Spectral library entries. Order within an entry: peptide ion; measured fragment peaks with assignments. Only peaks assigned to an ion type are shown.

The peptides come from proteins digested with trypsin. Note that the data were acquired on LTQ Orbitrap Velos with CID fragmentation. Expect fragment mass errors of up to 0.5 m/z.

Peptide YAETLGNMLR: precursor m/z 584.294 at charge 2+
175.06 4 y1
207.02 12 a2
235.00 16 b2
288.14 9 y2
364.15 17 b3
419.29 11 y3
447.23 7 b4-H2O
465.20 15 b4
467.26 11 y8²⁺
516.35 4 y4-NH3
533.30 17 y4
534.32 4 y4 M+1
550.28 14 a5
560.26 58 b5-H2O
561.43 10 b5-H2O M+1
575.28 100 prec-H2O²⁺
590.32 60 y5
591.32 8 y5 M+1
617.39 4 b6-H2O
635.22 5 b6
703.42 40 y6
704.40 5 y6 M+1
749.39 3 b7
804.47 43 y7
805.43 8 y7 M+1
863.37 6 b8-NH3
880.49 4 b8
915.50 4 y8-H2O
933.50 48 y8
934.52 7 y8 M+1
993.52 7 b9
1004.46 5 y9
Conf.: 0.99

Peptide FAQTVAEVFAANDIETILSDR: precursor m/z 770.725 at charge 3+
377.19 33 y3
490.31 47 y4
491.39 9 y4 M+1
529.34 17 b5-H2O
533.05 8 b10²⁺
547.48 17 b5
568.51 9 b11²⁺
588.32 7 y10²⁺
603.48 8 y5
624.21 8 y11²⁺
659.53 11 y12²⁺
704.34 31 y6
723.91 7 y13-H2O²⁺
732.87 17 y13²⁺
739.59 14 b14²⁺
747.54 14 b7
818.48 7 a8
833.57 34 y7
834.57 15 y7 M+1
846.46 42 b8
847.54 7 b8 M+1
854.88 15 b16²⁺
882.81 31 y16²⁺
902.21 100 b17-H2O²⁺
911.28 39 b17²⁺
946.55 13 y8
967.72 68 b18²⁺
993.42 13 b9
1011.30 30 b19²⁺
1061.48 8 y9
1064.60 14 b10
1175.75 13 y10
Conf.: 0.99

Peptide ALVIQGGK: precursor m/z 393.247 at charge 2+
157.08 18 a2
185.07 27 b2
261.15 6 y3
284.15 17 b3
301.16 10 y6²⁺
369.34 2 a4
502.35 40 y5
503.31 2 y5 M+1
525.35 4 b5
601.42 100 y6
602.38 2 y6 M+1
Conf.: 0.90

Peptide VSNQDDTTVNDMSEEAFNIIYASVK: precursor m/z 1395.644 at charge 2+
567.33 26 y5
659.36 6 b6
680.50 16 y6
681.45 6 y6 M+1
760.37 5 b7
793.56 9 y7
843.41 5 b8-H2O
844.49 6 b8-NH3
907.55 20 y8
908.50 14 y8 M+1
942.49 11 b9-H2O
943.59 8 b9-H2O M+1
960.62 10 b9
1054.71 23 y9
1055.72 14 y9 M+1
1125.64 37 y10
1126.78 18 y10 M+1
1189.48 5 b11
1245.79 5 y22²⁺
1254.70 25 y11
1255.73 15 y11 M+1
1302.88 10 y23²⁺
1303.62 17 b12-NH3
1320.61 7 b12
1337.27 5 y24-H2O²⁺
1366.82 4 y12-NH3
1383.89 15 y12
1384.78 6 y12 M+1
1470.79 46 y13
1471.81 28 y13 M+1
1601.77 24 y14
1602.89 19 y14 M+1
1665.82 7 b15
1716.84 25 y15
1717.95 15 y15 M+1
1812.97 6 y16-H2O
1830.87 100 y16
1831.97 60 y16 M+1
1865.83 6 b17-H2O
1930.00 18 y17
1930.88 14 y17 M+1
Conf.: 0.99